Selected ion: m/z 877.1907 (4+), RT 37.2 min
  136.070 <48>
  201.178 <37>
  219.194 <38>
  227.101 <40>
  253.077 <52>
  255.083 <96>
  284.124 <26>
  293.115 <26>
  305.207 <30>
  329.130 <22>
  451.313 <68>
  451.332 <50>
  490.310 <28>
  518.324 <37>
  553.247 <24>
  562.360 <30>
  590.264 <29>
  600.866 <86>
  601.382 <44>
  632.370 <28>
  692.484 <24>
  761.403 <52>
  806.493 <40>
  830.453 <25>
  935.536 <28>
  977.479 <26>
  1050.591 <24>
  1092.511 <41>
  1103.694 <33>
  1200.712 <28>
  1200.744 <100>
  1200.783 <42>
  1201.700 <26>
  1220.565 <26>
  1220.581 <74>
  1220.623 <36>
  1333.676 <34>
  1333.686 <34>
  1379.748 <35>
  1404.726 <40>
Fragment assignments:
y1	451.313
y4	806.493
y5	935.536
y6	1050.591
y9	1379.748
b2	518.324
b3	632.370
b4	761.403
b6	977.479
b7	1092.511
b8	1220.565
b9	1333.676
y2-NH3	562.360
internal EGP	284.124
Potential peptides:
- [+304.2054]-NVNESEDQLAYEGPEFTDLDENLQK[+304.2054] | 0.99
PTMs: an iTRAQ 8-plex tag on the N-terminus and an iTRAQ 8-plex tag on K25
Calculated monoisotopic mass: 3504.6994 Da
Precursor mass error: +9.8 ppm
Explained intensity: 31%
Taxon: Arachis hypogaea

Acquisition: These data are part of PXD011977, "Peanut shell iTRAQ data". Sample: Arachis hypogaea. Experimental condition: run type: fraction series; material: shell; extract: high-pH reversed-phase peptide fraction; itraq channels: mixed treatment conditions. Digestion of the proteins employed trypsin. Acquisition instrument: TripleTOF 5600.